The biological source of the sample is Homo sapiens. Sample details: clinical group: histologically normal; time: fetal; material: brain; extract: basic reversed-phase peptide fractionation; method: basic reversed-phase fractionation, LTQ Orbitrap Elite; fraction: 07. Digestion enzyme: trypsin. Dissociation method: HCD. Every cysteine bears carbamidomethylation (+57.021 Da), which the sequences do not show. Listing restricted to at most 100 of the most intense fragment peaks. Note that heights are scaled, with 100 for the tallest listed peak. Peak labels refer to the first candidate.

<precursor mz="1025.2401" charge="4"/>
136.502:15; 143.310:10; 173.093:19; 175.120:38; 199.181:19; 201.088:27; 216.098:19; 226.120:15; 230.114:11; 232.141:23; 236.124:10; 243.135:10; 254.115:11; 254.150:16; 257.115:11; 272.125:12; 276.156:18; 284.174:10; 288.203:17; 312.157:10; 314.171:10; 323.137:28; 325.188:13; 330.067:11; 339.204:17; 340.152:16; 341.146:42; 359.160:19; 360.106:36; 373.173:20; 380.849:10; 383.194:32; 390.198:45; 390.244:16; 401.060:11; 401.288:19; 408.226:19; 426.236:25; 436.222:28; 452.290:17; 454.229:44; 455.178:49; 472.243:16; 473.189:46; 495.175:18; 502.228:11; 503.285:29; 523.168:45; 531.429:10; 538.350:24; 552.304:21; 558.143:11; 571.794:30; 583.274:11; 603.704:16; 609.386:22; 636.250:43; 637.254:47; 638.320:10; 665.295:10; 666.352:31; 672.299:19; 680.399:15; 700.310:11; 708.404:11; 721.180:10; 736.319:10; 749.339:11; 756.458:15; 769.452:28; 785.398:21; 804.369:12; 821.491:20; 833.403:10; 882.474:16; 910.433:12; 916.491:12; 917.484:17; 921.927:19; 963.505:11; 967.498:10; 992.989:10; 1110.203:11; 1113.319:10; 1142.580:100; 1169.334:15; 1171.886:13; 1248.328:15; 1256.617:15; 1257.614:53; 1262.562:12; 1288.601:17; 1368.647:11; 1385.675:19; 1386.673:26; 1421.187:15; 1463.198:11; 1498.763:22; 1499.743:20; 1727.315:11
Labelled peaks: 1142.580: y9 | 1257.614: y10 | 454.229: b5-H2O | 341.146: b4-H2O | 175.120: y1 | 571.794: y9²⁺ | 201.088: b2 | 1386.673: y11 iso1 | 538.350: y4 | 1498.763: y12 | 609.386: y5 | 785.398: b8 | 173.093: a2 | 401.288: y3 | 216.098: int. GSA | 359.160: b4 | 1385.675: y11 | 288.203: y2 | 472.243: b5 | 1421.187: y26²⁺ | 756.458: y6 | 1256.617: b12 | 916.491: y7 | 272.125: b3 | 1368.647: y11-NH3 | 254.115: b3-H2O | 230.114: int. AAS | 314.171: int. LEA
ID: EAASLLEAGEERPGEQSQGTQSQGSALQDPECFAHLLR via the M+1 peak
Estimated probability: 90%
Mods: only the fixed ones
Formula: C170H270N52O64S
Calculated mass: 4095.9192 Da
Source protein: Menin (MEN1, O00255)
Species: Homo sapiens
Neutral mass: 4096.931 Da (M+1 peak)
Order not shown by the fragments: E1-A2, L6-A8, G9-R12, P13-A26, P30-E31